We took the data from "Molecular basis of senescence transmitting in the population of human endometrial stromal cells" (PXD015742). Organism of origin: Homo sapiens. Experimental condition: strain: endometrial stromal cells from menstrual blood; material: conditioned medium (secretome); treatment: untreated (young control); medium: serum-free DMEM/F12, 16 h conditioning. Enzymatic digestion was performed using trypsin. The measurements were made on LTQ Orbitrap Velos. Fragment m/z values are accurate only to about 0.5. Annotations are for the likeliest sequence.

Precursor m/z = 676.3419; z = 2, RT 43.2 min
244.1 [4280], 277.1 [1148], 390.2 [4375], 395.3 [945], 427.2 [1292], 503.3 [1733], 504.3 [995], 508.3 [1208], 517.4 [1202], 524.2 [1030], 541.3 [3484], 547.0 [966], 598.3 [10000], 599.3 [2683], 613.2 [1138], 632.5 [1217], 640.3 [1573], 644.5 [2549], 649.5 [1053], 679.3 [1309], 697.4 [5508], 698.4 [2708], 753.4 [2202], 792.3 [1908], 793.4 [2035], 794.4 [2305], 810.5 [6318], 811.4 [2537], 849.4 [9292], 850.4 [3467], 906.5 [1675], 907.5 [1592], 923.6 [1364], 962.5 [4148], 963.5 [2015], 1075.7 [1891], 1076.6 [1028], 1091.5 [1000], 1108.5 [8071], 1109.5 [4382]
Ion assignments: y2 at 244.1 | y4 at 504.3 | y6 at 792.3 | y7 at 849.4 | y8 at 962.5 | y9 at 1075.7 | b2 at 277.1 | b3 at 390.2 | b4 at 503.3 | b9 at 1108.5 | b9-NH3 at 1091.5 | y7 M+1 at 850.4 | y8 M+1 at 963.5 | y9 M+1 at 1076.6 | b9 M+1 at 1109.5
Peptide matches:
1) M[+15.9949]ELLGC[+57.0215]QFIPK | 99%
PTMs: oxidation on M1 and carbamidomethylation on C6
Calculated monoisotopic mass: 1350.6676 Da